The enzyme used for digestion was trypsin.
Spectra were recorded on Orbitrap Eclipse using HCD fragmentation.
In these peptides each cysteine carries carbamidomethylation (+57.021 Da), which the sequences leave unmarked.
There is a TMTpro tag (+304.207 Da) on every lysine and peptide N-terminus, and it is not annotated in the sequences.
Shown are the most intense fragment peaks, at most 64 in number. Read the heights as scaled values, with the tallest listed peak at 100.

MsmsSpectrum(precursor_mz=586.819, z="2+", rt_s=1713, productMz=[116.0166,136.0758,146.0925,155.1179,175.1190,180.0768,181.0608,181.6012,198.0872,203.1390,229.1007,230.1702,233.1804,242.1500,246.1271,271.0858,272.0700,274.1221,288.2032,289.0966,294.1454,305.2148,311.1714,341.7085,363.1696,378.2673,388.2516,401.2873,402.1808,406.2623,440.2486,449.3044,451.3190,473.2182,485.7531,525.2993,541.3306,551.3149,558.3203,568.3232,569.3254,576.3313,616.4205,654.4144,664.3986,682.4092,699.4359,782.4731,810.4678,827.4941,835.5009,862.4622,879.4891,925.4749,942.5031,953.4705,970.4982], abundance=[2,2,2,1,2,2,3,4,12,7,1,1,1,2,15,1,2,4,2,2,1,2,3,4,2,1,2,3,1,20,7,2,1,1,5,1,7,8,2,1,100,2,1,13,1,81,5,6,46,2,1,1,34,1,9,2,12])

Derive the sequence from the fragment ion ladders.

The 2+ precursor ion, m/z 586.819, has neutral mass 1171.623 Da.

The b series goes from the N-terminus, and its starting value is a proton (1.007):
b1 406.2623: +405.2550 = T with the terminal +304.21
b2 569.3254: +163.0631 = Y
b3 682.4092: +113.0838 = L/I
b4 810.4678: +128.0586 = Q
b5 970.4982: +160.0304 = C(+57.02)
(MH+ - H2O) less the final b ion: 184.12 = a gap (could be A + L/I, in either order)

From these steps alone: TYLQC[gap 184.12]. Read L as L or I.

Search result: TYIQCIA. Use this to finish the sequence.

184.12 = IA (calculated 184.121)
The peptide's calculated mass is 1171.623 Da.

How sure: 95%
Annotation: {"136.0758": "imm Y", "203.1390": "y2", "242.1500": "int IQ", "246.1271": "int CI-CO", "274.1221": "int CI", "289.0966": "int QC", "305.2148": "tag ion", "363.1696": "y3", "378.2673": "a1", "402.1808": "int IQC", "406.2623": "b1", "473.2182": "y4-H2O", "541.3306": "a2", "551.3149": "b2-H2O", "569.3254": "b2", "654.4144": "a3", "664.3986": "b3-H2O", "682.4092": "b3", "782.4731": "a4", "810.4678": "b4", "942.5031": "a5", "953.4705": "b5-NH3", "970.4982": "b5"}